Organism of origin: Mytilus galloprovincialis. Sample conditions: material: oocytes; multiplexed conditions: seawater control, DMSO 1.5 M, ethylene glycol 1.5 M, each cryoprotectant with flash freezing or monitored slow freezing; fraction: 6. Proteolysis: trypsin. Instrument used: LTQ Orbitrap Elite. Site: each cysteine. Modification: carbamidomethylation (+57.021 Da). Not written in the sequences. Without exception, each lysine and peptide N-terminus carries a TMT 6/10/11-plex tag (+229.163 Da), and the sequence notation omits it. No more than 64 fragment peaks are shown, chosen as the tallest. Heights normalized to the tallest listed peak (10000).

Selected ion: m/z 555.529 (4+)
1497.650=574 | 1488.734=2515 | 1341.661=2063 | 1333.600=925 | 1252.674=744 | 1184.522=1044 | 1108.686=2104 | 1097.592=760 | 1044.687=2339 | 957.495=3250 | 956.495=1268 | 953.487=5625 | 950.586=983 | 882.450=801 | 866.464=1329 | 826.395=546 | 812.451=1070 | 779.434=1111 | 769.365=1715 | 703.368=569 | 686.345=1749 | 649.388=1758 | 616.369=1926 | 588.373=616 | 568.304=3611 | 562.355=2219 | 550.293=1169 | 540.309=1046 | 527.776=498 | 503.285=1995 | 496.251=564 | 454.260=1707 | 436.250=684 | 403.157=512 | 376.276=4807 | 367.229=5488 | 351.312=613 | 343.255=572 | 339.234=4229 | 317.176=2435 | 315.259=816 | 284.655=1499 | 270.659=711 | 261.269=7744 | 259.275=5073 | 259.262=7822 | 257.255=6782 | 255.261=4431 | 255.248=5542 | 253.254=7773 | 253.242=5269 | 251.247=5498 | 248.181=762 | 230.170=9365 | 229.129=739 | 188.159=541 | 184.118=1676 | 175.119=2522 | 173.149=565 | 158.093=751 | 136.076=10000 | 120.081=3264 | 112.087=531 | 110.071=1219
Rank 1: HSNYFEDREYSWK
Confidence: very high, 99%
Modifications: only the fixed ones
Formula: C96[13C]8H145N23[15N]2O29
Calculated monoisotopic mass: 2218.0849 Da
Precursor neutral mass: 2218.087 Da
Order not fixed by the main ion series: E6-D7, R8-E9
Annotated peaks: 110.071 [Imm-H] | 112.087 [Imm-R-NH3] | 120.081 [Imm-F] | 136.076 [Imm-Y] | 184.118 [b1++] | 230.170 [cleaved tag] | 284.655 [b3++] | 339.234 [a1] | 367.229 [b1] | 376.276 [y1] | 436.250 [b2-H2O] | 454.260 [b2] | 540.309 [a3] | 550.293 [b3-H2O] | 562.355 [y2] | 568.304 [b3] | 649.388 [y3] | 812.451 [y4] | 826.395 [y10++] | 1097.592 [y6] | 1341.661 [y8] | 1488.734 [y9]